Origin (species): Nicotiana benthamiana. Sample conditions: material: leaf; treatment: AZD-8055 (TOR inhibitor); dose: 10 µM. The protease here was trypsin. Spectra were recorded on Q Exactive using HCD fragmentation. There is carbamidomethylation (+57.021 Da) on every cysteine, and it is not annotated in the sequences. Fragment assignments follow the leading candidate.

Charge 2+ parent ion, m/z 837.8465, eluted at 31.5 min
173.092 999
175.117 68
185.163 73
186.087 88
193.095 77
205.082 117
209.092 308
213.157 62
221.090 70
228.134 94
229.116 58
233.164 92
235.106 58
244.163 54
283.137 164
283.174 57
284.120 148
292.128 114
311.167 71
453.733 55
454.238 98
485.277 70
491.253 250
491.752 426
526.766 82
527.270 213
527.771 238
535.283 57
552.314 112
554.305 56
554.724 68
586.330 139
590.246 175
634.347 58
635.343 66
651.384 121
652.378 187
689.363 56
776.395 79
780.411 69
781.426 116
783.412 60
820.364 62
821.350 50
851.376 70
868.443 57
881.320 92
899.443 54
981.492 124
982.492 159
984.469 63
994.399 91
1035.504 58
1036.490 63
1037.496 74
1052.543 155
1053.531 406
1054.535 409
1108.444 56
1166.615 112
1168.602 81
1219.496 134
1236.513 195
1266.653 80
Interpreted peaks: [(205.082, "y2"), (881.320, "b7"), (994.399, "b8"), (1108.444, "b9"), (1236.513, "b11"), (1219.496, "b11-NH3"), (233.164, "a2")]
Assignment: FIGCCNELNAGYAAD [strong, 85%]
Chemical formula: C70H103N19O25S2
Mass error: -1.8 ppm
Intensity explained: 9%
Cleavages seen: 5 of 14
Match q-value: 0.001
Precursor neutral mass: 1673.678 Da
Specificity: one end was not made by the enzyme